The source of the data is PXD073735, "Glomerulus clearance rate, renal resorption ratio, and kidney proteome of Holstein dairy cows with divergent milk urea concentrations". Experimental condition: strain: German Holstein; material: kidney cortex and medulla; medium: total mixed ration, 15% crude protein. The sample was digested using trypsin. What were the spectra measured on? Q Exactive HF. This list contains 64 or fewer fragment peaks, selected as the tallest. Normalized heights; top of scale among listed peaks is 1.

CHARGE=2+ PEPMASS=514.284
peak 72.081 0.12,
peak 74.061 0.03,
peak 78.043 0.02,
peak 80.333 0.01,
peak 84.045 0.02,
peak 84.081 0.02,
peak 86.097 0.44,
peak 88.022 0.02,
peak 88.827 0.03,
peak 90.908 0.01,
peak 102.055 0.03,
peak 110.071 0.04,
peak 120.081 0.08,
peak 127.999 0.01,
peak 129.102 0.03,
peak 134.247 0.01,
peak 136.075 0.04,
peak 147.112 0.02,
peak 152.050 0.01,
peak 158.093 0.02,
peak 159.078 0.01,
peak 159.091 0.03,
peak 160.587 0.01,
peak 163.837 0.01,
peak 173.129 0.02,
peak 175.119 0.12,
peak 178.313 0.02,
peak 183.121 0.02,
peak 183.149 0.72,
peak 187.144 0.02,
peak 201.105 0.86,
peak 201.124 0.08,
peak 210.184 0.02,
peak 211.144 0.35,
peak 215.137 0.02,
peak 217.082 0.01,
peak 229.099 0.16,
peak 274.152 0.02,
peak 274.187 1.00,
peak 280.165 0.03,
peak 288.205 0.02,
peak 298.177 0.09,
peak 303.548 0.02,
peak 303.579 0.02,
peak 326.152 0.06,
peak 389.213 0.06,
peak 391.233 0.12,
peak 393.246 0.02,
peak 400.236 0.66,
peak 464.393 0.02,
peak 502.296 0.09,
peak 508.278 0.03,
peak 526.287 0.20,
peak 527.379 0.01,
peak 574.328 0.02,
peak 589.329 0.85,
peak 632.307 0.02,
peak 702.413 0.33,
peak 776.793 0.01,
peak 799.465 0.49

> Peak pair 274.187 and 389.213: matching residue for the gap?
Delta = 115.026; match: aspartate (D) (residue mass 115.027).

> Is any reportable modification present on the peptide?
Modifications to report: none.

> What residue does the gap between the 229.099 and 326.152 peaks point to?
A difference of 97.053 is observed; it matches proline (P), residue mass 97.053.

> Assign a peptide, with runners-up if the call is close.
- PMPSLLDVR 0.85
- PMPLSLDVR 0.15

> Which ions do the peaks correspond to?
175.119 [y1]; 274.187 [y2]; 389.213 [y3]; 502.296 [y4]; 702.413 [y6]; 799.465 [y7]; 400.236 [y7(2+)]; 229.099 [b2]; 326.152 [b3]; 158.093 [y1-NH3]; 391.233 [y7-H2O(2+)]; 201.105 [a2]; 173.129 [internal SL-CO]; 201.124 [internal SL]; 280.165 [internal PSL-H2O]; 298.177 [internal PSL]; 526.287 [internal PSLLD]; 72.081 [Imm-V]; 86.097 [Imm-L/I]

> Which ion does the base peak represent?
Peak at m/z 274.187, assigned y2: the last 2 residues (VR), charge 1+.